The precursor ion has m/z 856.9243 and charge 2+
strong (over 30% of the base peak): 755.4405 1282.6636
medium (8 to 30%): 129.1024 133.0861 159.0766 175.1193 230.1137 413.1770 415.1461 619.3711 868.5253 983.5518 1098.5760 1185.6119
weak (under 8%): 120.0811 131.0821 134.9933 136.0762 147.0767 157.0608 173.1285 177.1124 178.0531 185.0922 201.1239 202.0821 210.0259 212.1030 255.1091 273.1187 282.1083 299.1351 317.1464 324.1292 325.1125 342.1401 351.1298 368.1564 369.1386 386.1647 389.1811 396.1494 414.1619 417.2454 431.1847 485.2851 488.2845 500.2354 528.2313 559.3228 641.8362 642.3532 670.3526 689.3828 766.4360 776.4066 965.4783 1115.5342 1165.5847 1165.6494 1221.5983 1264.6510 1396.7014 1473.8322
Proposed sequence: SAASNPSDDIPVAAIER, 99%
Theoretical neutral mass: 1711.8377 Da
Matched intensity: 72%
Bond coverage: 13 of 16
Protein: Midasin (MDN1, Q12019)
Residues: 3725-3741
Organism: Saccharomyces cerevisiae
Observed mass: 1711.834 Da
Labelled peaks: 131.08 a2 | 159.08 b2 | 175.12 y1 | 185.09 int. PS | 202.08 int. SN | 212.10 b3-H2O | 230.11 b3 | 255.11 int. ASN-H2O | 273.12 int. ASN | 299.14 b4-H2O | 317.15 b4 | 386.16 int. SNPS | 413.18 b5-H2O | 414.16 b5-NH3 | 415.15 int. PSDD | 417.25 y3 | 431.18 b5 | 488.28 y4 | 528.23 int. PSDDI | 559.32 y5 | 641.84 y12^2 | 755.44 y7 | 868.53 y8 | 983.55 y9 | 1098.58 y10 | 1185.61 y11 | 1264.65 y12-H2O | 1282.66 y12 | 1396.70 y13

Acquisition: The study covers Chlamydomonas reinhardtii and Saccharomyces cerevisiae. Sample details: material: cell lysate; medium: full medium with 2% glucose; extract: GFP-Trap co-immunoprecipitation, on-bead tryptic digest. Proteolytic enzyme: trypsin. The experiment used Q Exactive HF as its mass spectrometer. Fragments with a clear isotope pattern were recalculated as singly charged ions.